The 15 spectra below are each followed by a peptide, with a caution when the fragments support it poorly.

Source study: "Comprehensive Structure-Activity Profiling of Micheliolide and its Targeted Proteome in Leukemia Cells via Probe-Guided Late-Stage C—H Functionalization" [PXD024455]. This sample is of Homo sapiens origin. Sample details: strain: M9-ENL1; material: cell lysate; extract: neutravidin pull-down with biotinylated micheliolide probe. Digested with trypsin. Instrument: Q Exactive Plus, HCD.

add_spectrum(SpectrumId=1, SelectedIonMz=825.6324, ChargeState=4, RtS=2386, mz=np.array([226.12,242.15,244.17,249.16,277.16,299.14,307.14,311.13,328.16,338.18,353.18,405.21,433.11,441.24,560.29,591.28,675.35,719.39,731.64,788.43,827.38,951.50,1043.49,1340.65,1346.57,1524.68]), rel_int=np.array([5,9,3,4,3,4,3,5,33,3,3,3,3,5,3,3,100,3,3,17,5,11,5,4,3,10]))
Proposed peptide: AQQLYYYKDEEDTKPQGC[Carbamidomethyl]MYLPGC[Carbamidomethyl]TIK (60%)
Fragment annotation: y6 675.35, y6 2+ 338.18, y7 788.43, y8 951.50, y13 1524.68, b3 328.16, b4 441.24, y5-H2O 560.29, b3-NH3 311.13, internal-PQ 226.12, internal-QL 242.15, internal-LY-CO 249.16, internal-LY 277.16, internal-QLY 405.21

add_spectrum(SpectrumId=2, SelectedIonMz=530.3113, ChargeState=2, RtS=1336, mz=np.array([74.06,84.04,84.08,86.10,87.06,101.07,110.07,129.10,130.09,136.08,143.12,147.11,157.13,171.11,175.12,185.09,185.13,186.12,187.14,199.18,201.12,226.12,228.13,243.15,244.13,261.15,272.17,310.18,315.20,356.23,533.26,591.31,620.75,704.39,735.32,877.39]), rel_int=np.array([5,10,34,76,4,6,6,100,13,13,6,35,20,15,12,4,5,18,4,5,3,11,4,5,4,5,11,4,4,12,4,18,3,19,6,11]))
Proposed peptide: LGGKLTGTANK (99%)
Modified residues: none
Fragment annotation: y1 147.11, y2 261.15, y6 591.31, y7 704.39, b2 171.11, b3 228.13, b4 356.23, y1-H2O 129.10, y1-NH3 130.09, y2-H2O 243.15, y2-NH3 244.13, a2 143.12, imm T 74.06, imm K-NH3 84.08, imm L/I 86.10, imm N 87.06

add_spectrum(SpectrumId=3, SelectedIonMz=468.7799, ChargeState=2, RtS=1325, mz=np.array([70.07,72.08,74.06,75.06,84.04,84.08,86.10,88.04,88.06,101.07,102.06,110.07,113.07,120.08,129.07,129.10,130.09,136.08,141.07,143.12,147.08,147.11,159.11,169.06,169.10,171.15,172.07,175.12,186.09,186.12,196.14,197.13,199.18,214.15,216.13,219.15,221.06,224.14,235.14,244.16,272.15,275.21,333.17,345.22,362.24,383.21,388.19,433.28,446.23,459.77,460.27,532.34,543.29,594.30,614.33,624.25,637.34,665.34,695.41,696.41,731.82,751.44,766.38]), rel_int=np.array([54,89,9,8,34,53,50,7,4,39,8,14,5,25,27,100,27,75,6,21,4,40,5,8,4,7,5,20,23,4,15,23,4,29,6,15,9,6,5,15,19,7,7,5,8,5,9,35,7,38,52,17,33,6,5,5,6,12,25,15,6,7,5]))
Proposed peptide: QLYVASKK (99%)
Modified residues: none
Fragment annotation: y1 147.11, y2 275.21, y3 362.24, y4 433.28, y5 532.34, y6 695.41, y1-H2O 129.10, y1-NH3 130.09, y3-NH3 345.22, b2-H2O 224.14, b3-NH3 388.19, a1 101.07, a2 214.15, prec-H2O 2+ 459.77, prec-NH3 2+ 460.27, internal-SK 216.13, imm V 72.08, imm Q-NH3 84.04, imm K-NH3 84.08, imm L/I 86.10, imm Y 136.08

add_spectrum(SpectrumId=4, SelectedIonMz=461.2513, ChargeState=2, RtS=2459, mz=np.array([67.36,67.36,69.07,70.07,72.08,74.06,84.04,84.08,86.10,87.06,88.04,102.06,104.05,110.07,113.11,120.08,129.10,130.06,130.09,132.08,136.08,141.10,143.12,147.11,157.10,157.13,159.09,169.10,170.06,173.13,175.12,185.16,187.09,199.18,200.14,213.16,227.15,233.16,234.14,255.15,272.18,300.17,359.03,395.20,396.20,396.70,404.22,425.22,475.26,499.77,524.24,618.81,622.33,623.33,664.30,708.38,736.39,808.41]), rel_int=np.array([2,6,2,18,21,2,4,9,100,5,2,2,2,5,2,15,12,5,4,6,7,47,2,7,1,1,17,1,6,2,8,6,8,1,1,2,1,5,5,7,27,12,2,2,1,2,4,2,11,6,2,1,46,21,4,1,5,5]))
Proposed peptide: IWFATQR (95%)
Modified residues: none
Fragment annotation: y1 175.12, y3 404.22, y4 475.26, y5 622.33, y6 808.41, b2 300.17, y6-NH3 2+ 396.20, a2 272.18, imm T 74.06, imm Q-NH3 84.04, imm L/I 86.10, imm F 120.08, imm W 159.09

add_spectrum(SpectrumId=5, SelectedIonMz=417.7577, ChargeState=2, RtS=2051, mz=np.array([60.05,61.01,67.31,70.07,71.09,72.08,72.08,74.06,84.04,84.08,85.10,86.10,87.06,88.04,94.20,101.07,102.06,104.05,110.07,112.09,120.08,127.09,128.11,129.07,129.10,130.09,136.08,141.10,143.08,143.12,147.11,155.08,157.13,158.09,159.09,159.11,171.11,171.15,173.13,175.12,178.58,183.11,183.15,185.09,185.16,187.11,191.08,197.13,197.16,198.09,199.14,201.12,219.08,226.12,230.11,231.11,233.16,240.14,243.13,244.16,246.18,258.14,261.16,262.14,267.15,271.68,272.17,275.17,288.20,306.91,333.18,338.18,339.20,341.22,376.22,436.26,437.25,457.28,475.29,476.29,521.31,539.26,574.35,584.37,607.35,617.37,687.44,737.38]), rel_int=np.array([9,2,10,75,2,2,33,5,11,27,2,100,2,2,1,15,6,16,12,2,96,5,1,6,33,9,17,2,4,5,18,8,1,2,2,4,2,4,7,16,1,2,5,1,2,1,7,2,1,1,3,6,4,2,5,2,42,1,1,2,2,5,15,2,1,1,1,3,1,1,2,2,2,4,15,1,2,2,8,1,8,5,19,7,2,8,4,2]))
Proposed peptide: FLVVTQK (99%)
Modified residues: none
Fragment annotation: y1 147.11, y2 275.17, y3 376.22, y4 475.29, y5 574.35, y6 687.44, b2 261.16, y1-H2O 129.10, y1-NH3 130.09, y2-NH3 258.14, y4-H2O 457.28, a2 233.16, internal-VV-CO 171.15, internal-VT-CO 173.13, internal-VT-H2O 183.11, internal-VV 199.14, internal-VT 201.12, internal-TQ 230.11, imm V 72.08, imm T 74.06, imm Q-NH3 84.04, imm K-NH3 84.08, imm L/I 86.10, imm Q 101.07, imm F 120.08

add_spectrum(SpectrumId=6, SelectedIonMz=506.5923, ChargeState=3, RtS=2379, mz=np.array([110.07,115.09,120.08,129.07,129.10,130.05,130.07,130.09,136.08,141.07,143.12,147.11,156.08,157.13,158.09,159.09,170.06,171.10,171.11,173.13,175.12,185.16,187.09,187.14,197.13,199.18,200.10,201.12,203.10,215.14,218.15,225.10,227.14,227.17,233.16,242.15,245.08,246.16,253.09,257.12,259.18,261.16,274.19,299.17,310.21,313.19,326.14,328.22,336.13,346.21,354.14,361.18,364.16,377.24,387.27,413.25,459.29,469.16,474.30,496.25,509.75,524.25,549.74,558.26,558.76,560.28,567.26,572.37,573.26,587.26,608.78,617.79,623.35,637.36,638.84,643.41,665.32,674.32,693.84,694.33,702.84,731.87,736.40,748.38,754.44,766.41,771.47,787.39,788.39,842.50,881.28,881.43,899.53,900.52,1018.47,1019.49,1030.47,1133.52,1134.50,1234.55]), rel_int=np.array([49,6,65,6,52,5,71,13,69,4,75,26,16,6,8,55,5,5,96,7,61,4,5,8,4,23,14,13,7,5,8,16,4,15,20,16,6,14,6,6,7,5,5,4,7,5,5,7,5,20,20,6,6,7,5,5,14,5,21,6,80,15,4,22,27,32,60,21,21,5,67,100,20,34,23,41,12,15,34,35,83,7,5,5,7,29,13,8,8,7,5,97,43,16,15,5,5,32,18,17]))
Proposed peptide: LGLTEVDSM[Oxidation]YVFK (70%)
Fragment annotation: y1 147.11, y3 2+ 197.13, y9 1133.52, y9 2+ 567.26, y10 2+ 617.79, y11 2+ 674.32, y12 2+ 702.84, b2 171.11, y1-H2O 129.10, y1-NH3 130.09, y10-H2O 2+ 608.78, y11-H2O 2+ 665.32, y12-H2O 2+ 693.84, a2 143.12, imm F 120.08, imm Y 136.08, y12-H2O 2+ isotope 694.33

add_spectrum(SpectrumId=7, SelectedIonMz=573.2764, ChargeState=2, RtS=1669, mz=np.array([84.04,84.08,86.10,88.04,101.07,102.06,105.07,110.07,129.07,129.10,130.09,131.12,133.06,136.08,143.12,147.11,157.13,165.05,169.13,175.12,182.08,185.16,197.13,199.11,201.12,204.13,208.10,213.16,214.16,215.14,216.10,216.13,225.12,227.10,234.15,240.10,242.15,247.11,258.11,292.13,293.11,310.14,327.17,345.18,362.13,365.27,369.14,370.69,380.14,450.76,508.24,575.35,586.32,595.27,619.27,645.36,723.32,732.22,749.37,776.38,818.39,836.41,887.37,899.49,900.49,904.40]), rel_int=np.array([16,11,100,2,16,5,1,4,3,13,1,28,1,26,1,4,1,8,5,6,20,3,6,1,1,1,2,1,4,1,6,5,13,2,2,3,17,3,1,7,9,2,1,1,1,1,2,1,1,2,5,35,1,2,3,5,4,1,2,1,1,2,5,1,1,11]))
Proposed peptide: LQSKEYSQY (99%)
Modified residues: none
Fragment annotation: y1 182.08, y2 310.14, y7 904.40, b2 242.15, b5 586.32, b7 836.41, y2-H2O 292.13, y2-NH3 293.11, y3-NH3 380.14, y7-NH3 887.37, b2-NH3 225.12, a2 214.16, internal-QS 216.10, internal-SK 216.13, internal-SKE-H2O 327.17, internal-SKE 345.18, internal-SKEY 508.24, imm E-H2O 84.04, imm K-NH3 84.08, imm L/I 86.10, imm Q 101.07, imm E 102.06, imm Y 136.08

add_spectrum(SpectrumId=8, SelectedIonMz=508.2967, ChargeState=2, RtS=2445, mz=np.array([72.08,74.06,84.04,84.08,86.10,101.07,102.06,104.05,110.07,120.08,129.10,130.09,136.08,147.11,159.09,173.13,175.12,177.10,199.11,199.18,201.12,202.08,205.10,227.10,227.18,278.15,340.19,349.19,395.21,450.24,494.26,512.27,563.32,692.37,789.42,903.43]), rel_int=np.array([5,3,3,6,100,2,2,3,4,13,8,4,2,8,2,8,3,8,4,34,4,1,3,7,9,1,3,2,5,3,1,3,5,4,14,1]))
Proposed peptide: IIPEITAMK (99%)
Modified residues: none
Fragment annotation: y1 147.11, y2 278.15, y3 349.19, y4 450.24, y5 563.32, y6 692.37, y7 789.42, y7 2+ 395.21, b2 227.18, y1-H2O 129.10, y1-NH3 130.09, a2 199.18, internal-PE-CO 199.11, internal-PE 227.10, internal-IPE 340.19, internal-PEITA 512.27, imm T 74.06, imm E-H2O 84.04, imm K-NH3 84.08, imm L/I 86.10, imm E 102.06, imm M 104.05

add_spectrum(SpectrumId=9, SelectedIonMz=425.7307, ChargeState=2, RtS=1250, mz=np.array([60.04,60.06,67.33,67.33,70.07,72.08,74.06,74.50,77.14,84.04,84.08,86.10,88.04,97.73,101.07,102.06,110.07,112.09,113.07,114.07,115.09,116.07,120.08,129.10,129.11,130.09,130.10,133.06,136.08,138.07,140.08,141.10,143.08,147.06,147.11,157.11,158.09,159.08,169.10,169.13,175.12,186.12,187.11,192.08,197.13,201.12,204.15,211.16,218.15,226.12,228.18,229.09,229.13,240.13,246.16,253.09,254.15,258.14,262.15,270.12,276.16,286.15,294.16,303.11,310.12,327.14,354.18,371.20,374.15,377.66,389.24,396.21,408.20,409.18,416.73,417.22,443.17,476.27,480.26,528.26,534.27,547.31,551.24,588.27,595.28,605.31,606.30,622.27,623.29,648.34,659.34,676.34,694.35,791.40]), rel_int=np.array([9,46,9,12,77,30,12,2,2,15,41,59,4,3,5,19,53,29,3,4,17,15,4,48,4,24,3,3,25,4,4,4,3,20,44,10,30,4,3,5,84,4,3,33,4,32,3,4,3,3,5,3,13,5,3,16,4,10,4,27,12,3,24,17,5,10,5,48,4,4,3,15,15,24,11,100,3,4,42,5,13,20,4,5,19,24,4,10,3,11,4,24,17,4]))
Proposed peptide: RVDYAAR (95%)
Modified residues: none
Fragment annotation: y1 175.12, y2 246.16, y4 480.26, y5 595.28, y6 694.35, b3 371.20, b4 534.27, b5 605.31, b6 676.34, y1-H2O 157.11, y1-NH3 158.09, y2-NH3 229.13, b3-NH3 354.18, b5-NH3 588.27, b5-H2O 2+ 294.16, a1 129.11, a2 228.18, a6 648.34, prec-H2O 2+ 416.73, prec-NH3 2+ 417.22, imm V 72.08, imm D 88.04, imm R-NH3 112.09, imm Y 136.08

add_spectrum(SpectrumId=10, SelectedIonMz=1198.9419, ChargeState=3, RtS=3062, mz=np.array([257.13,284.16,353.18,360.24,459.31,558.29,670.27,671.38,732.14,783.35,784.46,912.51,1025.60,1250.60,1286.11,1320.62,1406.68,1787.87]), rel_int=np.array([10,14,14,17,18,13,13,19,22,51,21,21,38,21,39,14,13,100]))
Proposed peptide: STLQQLLQLPQGEEEIPEQIANTETTEDVKGR (90%)
Modified residues: none
Fragment annotation: y3 360.24, y4 459.31, y12 1320.62, y16 1787.87, b5 558.29, b6 671.38, b7 784.46, b8 912.51, b9 1025.60, b3-H2O 284.16, internal-QQ 257.13, internal-PQGEEE 670.27

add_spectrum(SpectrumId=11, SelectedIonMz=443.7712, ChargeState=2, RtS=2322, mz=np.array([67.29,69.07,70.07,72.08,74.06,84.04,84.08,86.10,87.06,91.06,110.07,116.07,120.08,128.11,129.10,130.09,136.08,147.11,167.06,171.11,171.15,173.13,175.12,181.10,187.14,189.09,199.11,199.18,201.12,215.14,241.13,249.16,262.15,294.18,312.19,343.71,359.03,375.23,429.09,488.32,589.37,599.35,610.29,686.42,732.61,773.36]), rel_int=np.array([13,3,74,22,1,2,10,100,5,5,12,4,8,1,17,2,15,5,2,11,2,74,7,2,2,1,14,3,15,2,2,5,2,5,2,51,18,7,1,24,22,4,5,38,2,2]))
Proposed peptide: SIPTLISR (99%)
Modified residues: none
Fragment annotation: y1 175.12, y2 262.15, y3 375.23, y4 488.32, y5 589.37, y6 686.42, y6 2+ 343.71, b2 201.12, a2 173.13, internal-PT-CO 171.11, internal-PT-H2O 181.10, internal-TL-CO 187.14, internal-PT 199.11, internal-TL 215.14, internal-IPT-H2O 294.18, internal-IPT 312.19, imm P 70.07, imm T 74.06, imm L/I 86.10

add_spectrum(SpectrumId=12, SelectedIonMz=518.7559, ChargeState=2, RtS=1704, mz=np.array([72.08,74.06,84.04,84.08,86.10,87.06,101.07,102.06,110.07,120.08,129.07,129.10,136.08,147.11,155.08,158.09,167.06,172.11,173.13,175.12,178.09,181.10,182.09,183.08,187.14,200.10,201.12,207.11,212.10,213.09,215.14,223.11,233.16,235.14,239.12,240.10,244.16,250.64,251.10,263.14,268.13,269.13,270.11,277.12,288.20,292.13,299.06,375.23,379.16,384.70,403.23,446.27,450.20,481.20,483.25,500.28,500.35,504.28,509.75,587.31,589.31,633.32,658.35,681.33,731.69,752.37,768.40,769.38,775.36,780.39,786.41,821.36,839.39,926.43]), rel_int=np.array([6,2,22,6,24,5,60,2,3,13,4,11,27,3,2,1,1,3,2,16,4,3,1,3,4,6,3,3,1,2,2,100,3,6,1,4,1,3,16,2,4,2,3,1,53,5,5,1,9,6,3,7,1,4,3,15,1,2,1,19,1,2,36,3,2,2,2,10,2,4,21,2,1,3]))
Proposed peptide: SYQASPDLR (99%)
Modified residues: none
Fragment annotation: y1 175.12, y2 288.20, y3 403.23, y4 500.28, y4 2+ 250.64, y5 587.31, y6 658.35, y7 786.41, b2 251.10, b3 379.16, b4 450.20, y1-NH3 158.09, y4-NH3 483.25, y7-H2O 768.40, y7-NH3 769.38, y7-H2O 2+ 384.70, a2 223.11, prec-H2O 2+ 509.75, internal-QA-CO 172.11, internal-QA 200.10, internal-PD 213.09, internal-YQ 292.13, imm Q-NH3 84.04, imm L/I 86.10, imm Q 101.07, imm Y 136.08

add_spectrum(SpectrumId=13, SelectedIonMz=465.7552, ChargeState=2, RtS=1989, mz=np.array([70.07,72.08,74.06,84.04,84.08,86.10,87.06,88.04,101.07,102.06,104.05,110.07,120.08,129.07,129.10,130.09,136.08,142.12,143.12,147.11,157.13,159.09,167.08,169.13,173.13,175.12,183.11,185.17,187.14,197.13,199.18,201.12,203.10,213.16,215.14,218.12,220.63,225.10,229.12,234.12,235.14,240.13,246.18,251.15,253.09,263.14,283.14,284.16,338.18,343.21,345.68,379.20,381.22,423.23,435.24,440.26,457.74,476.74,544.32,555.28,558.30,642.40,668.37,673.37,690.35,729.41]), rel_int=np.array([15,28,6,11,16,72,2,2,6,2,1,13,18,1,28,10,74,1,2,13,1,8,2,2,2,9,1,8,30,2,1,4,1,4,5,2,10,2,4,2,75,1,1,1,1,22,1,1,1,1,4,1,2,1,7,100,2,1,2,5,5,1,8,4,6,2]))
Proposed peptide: YVLDPPAR (95%)
Modified residues: none
Fragment annotation: y1 175.12, y3 343.21, y4 440.26, y4 2+ 220.63, y5 555.28, y6 668.37, b2 263.14, y4-NH3 423.23, a2 235.14, internal-VL-CO 185.17, internal-LD-CO 201.12, internal-VL 213.16, internal-LD 229.12, imm P 70.07, imm V 72.08, imm L/I 86.10, imm D 88.04, imm Y 136.08

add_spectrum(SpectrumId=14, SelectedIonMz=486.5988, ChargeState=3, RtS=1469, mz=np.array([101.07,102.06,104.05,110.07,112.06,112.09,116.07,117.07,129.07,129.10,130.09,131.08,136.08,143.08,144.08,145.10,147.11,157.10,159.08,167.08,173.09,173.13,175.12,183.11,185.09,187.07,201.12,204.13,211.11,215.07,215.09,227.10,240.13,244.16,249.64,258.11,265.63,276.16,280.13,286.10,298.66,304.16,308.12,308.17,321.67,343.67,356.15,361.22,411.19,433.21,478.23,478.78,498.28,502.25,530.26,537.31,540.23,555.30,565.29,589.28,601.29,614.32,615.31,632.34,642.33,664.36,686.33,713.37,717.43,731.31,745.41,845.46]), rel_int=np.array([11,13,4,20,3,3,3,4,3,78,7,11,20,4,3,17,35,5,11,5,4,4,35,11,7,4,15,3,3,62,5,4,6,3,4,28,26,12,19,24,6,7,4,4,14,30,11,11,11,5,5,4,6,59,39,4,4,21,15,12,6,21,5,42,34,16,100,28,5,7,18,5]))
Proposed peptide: RLSSTSLASGHSVR (99%)
Modified residues: none
Fragment annotation: y1 175.12, y3 361.22, y4 498.28, y4 2+ 249.64, y5 555.30, y6 642.33, y6 2+ 321.67, y7 713.37, b6 632.34, b7 745.41, b6-H2O 614.32, b6-NH3 615.31, a7 717.43, imm H 110.07, imm R-NH3 112.09

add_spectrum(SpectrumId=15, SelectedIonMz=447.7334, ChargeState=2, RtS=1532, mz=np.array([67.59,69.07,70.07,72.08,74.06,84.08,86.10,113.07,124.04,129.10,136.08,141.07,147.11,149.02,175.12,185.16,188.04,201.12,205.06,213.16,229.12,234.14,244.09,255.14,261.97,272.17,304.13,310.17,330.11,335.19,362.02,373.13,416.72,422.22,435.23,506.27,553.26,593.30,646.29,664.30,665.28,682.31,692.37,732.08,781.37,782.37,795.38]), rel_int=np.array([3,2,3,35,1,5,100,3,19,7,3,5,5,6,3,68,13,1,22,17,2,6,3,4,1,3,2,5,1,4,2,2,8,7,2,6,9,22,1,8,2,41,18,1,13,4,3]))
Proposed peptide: IVEMSTSK (99%)
Modified residues: none
Fragment annotation: y1 147.11, y2 234.14, y3 335.19, y4 422.22, y5 553.26, y6 682.31, y7 781.37, b2 213.16, y1-H2O 129.10, y6-H2O 664.30, y6-NH3 665.28, a2 185.16, internal-VE-CO 201.12, internal-VE 229.12, imm V 72.08, imm T 74.06, imm K-NH3 84.08, imm L/I 86.10